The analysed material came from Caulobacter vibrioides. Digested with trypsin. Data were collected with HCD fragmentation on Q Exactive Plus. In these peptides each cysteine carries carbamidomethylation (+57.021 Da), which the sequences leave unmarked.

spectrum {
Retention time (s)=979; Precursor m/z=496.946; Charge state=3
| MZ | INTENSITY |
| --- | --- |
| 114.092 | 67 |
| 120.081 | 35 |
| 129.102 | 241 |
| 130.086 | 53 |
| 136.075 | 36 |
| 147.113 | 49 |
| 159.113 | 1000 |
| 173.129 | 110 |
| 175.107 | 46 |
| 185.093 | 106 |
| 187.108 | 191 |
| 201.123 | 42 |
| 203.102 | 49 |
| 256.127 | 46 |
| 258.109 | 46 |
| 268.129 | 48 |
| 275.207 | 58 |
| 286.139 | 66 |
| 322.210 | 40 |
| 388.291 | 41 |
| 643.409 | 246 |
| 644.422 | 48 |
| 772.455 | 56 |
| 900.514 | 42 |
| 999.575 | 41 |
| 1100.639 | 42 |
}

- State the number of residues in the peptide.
  Residue count: 14.

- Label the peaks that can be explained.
  147.113 → y(1)
275.207 → y(2)
388.291 → y(3)
643.409 → y(6)
322.210 → y(6)^2
772.455 → y(7)
900.514 → y(8)
999.575 → y(9)
1100.639 → y(10)
187.108 → b(2)
129.102 → y(1)-H2O
130.086 → y(1)-NH3
159.113 → a(2)
173.129 → internal VT-CO
175.107 → internal TT-CO
185.093 → internal TT-H2O
201.123 → internal VT
203.102 → internal TT
256.127 → internal PGT
258.109 → internal QE

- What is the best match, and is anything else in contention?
  SVTTTVQEPGTIKK [99%]

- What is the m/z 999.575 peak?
  The identity of the m/z 999.575 peak is y(9): the last 9 residues (VQEPGTIKK), charge 1+.

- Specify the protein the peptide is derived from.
  Flagellar M-ring protein (fliF, Q04954), residues 318 to 331.

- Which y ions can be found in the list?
  y1, y2, y3, y6, y7, y8, y9 and y10.